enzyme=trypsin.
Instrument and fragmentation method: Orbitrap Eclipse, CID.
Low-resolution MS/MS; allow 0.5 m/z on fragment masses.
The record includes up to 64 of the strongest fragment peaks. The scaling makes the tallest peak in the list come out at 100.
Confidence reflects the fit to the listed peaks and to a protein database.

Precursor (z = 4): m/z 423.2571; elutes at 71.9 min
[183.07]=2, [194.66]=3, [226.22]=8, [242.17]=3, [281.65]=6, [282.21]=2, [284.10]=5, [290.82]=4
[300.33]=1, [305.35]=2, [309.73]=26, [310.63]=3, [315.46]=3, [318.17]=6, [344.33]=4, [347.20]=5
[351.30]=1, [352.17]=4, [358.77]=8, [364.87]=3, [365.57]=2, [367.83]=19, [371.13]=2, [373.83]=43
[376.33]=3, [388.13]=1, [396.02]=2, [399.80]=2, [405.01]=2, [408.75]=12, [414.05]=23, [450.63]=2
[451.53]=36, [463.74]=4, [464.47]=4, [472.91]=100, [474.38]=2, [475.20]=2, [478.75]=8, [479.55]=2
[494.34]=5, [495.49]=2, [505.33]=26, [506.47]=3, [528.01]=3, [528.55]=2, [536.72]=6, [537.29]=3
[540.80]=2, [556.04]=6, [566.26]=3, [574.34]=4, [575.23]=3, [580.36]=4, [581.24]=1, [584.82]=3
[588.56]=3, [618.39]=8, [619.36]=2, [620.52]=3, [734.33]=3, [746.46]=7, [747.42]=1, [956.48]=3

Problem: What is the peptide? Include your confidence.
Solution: (+304.21)-AELQPLPGEK(+304.21), probability 0.99

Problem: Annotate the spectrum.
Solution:
- y6 2+, 472.91
- b4 2+, 373.83
- y1, 451.53
- b2, 505.33
- b3 2+, 309.73
- y4 2+, 367.83
- b3, 618.39
- b4, 746.46
- b8 2+, 556.04
- y2, 580.36
- b6, 956.48
- b1, 376.33
- b2 iso1, 506.47
- y4, 734.33
- y2 iso1, 581.24
- b4 iso1, 747.42

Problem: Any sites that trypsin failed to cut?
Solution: No missed cleavages.